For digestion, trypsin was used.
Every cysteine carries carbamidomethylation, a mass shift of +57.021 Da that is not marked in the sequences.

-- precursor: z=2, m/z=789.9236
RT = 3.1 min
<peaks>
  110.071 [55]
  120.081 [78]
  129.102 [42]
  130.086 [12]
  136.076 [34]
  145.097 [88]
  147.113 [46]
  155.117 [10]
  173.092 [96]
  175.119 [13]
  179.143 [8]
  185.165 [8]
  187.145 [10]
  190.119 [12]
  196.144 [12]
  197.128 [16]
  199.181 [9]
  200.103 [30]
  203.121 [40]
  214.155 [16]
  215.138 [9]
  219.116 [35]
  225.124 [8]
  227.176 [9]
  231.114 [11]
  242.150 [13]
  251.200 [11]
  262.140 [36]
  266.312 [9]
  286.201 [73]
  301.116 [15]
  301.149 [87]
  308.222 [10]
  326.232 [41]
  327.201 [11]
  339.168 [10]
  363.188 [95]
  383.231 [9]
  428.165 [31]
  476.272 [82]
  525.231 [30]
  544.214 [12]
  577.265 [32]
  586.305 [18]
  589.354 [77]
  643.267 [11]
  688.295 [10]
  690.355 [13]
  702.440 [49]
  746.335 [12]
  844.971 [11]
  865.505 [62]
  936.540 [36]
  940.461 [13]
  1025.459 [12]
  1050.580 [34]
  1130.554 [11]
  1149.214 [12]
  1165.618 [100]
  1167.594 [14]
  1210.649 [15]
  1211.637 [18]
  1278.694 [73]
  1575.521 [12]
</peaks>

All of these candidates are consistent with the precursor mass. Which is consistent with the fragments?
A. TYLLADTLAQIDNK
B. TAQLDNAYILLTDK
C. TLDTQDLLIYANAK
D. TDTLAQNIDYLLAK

B, sequence TAQLDNAYILLTDK. Matched fragment ions of the b and y series: 1 for A, 13 for B, 2 for C and 1 for D.

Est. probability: 0.99
Peak labels: y_1-H2O = 129.102 | y_1-NH3 = 130.086 | Imm-Y = 136.076 | a_2 = 145.097 | y_1 = 147.113 | b_2 = 173.092 | internal LT-CO = 187.145 | internal LT-H2O = 197.128 | internal IL-CO = 199.181 | internal AQ = 200.103 | internal QL-CO = 214.155 | internal LT = 215.138 | internal IL = 227.176 | internal QL = 242.150 | y_2 = 262.140 | internal DNA = 301.116 | b_3 = 301.149 | y_3 = 363.188 | y_4 = 476.272 | y_5 = 589.354 | y_6 = 702.440 | y_7 = 865.505 | y_8 = 936.540 | y_9 = 1050.580 | y_10 = 1165.618 | y_11 = 1278.694